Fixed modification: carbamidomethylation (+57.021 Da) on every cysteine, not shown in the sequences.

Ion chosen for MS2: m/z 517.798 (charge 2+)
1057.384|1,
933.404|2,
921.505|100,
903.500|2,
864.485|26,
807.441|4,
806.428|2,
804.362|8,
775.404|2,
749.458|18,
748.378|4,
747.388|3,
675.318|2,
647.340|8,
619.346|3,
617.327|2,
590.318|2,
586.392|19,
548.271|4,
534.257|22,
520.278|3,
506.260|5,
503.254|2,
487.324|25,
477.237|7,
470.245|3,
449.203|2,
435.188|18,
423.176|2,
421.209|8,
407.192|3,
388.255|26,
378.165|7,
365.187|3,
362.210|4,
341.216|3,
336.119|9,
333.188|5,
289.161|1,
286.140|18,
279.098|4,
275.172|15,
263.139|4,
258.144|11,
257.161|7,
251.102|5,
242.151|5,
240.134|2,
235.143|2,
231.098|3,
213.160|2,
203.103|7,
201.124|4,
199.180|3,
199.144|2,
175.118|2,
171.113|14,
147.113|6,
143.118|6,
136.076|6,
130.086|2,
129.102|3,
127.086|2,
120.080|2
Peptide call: IGDYVVIQK
Confidence: 99%
PTMs: none | Elemental formula: C48H79N11O14 | Calculated monoisotopic mass: 1033.5808 Da | Intensity explained: 80% | From protein: tRNA (adenine(58)-N(1))-methyltransferase non-catalytic subunit TRM6 (LOC113492606, A0A7E5VCB6) | Species: Trichoplusia ni | Precursor neutral mass: 1033.581 Da | Order not shown by the fragments: none
Interpreted peaks: 921.505: y8, 864.485: y7, 388.255: y3, 487.324: y4, 586.392: y5, 286.140: b3, 749.458: y6, 435.188: int(GDYV), 275.172: y2, 171.113: b2, 258.144: a3, 336.119: int(GDY), 647.340: b6, 421.209: a4, 378.165: int(DYV), 477.237: int(DYVV), 257.161: y2-H2O, 147.113: y1, 136.076: imm Y, 143.118: a2, 251.102: int(DY-CO), 242.151: int(IQ), 362.210: int(YVV), 548.271: b5, 279.098: int(DY), 263.139: int(YV), 341.216: int(VIQ), 129.102: y1-H2O, 520.278: a5, 619.346: a6, 130.086: y1-NH3, 199.144: int(VV), 903.500: y8-H2O, 235.143: int(YV-CO), 449.203: b4, 213.160: int(VI)

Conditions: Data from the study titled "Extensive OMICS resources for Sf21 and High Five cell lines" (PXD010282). The study's record names Spodoptera frugiperda and Trichoplusia ni. Experimental condition: strain: High Five; material: cells; extract: tryptic peptides, high pH reversed-phase prefractionated; method: MaxQuant Andromeda peak list, HCD FTMS. The proteins had been digested by trypsin. These are deconvoluted peaks, so an ion of higher charge, the precursor included, can appear at its 1+ m/z.